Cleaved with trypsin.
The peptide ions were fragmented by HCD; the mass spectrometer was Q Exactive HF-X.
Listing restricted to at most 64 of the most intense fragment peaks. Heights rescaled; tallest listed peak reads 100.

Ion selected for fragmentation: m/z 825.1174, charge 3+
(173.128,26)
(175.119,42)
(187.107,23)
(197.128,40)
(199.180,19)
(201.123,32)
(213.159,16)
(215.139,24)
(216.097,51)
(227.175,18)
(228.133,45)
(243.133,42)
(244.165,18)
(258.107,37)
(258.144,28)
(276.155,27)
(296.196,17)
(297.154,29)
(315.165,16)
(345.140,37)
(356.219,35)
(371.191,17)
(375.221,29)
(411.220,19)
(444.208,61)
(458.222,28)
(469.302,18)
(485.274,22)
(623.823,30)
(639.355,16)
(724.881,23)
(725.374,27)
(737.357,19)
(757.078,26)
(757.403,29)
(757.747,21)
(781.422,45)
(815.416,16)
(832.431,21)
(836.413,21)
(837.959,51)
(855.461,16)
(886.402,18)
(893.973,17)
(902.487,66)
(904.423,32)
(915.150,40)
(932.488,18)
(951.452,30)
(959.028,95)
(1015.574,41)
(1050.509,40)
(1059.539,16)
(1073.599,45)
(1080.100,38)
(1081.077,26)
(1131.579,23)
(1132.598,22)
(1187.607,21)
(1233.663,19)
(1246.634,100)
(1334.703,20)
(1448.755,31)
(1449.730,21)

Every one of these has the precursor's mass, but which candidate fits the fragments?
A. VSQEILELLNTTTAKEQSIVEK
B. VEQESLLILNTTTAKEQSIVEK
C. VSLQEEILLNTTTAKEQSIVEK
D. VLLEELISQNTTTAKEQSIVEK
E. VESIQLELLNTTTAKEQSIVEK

VSQEILELLNTTTAKEQSIVEK (A). Tally of matched b and y ions: 16 for A, 9 for B, 11 for C, 8 for D and 11 for E.

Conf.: 99%
Peak identities: 276.155 = y2; 375.221 = y3; 832.431 = y7; 1233.663 = y11; 1334.703 = y12; 1448.755 = y13; 724.881 = y13^2+; 781.422 = y14^2+; 837.959 = y15^2+; 902.487 = y16^2+; 959.028 = y17^2+; 1015.574 = y18^2+; 1080.100 = y19^2+; 187.107 = b2; 315.165 = b3; 444.208 = b4; 258.144 = y2-H2O; 815.416 = y7-NH3; 893.973 = y16-NH3^2+; 297.154 = b3-H2O; 345.140 = internal SQE; 356.219 = internal EIL; 371.191 = internal QEI; 458.222 = internal SQEI; 469.302 = internal ILEL